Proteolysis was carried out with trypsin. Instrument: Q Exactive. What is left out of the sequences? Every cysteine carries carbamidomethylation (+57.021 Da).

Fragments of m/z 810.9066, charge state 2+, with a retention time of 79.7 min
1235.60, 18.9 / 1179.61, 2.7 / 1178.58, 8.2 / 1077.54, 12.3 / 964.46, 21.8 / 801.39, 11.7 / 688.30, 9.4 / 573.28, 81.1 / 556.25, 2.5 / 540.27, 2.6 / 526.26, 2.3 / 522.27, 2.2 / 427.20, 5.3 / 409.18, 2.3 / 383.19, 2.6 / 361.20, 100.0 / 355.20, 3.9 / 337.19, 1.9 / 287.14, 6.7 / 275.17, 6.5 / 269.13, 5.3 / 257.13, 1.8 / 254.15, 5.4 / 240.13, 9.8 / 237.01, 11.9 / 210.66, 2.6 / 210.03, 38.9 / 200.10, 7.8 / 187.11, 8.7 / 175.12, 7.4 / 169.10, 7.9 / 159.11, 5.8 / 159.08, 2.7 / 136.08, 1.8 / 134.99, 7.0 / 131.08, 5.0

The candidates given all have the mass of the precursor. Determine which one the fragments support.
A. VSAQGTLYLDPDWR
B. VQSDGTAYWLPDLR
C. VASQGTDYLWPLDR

Which one? A, VSAQGTLYLDPDWR.

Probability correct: 0.99
Interpreted peaks: 361.20: y2, 573.28: y4, 964.46: y7, 1235.60: y10, 1077.54: y8, 801.39: y6, 240.13: b3-H2O, 688.30: y5, 187.11: b2, 1178.58: y9, 169.10: b2-H2O, 200.10: int AQ, 175.12: y1, 287.14: int SAQ, 159.11: a2, 269.13: int SAQ-H2O, 131.08: int SA-CO, 159.08: int SA, 556.25: y4-NH3, 526.26: b6-H2O, 257.13: int AQG, 136.08: Imm-Y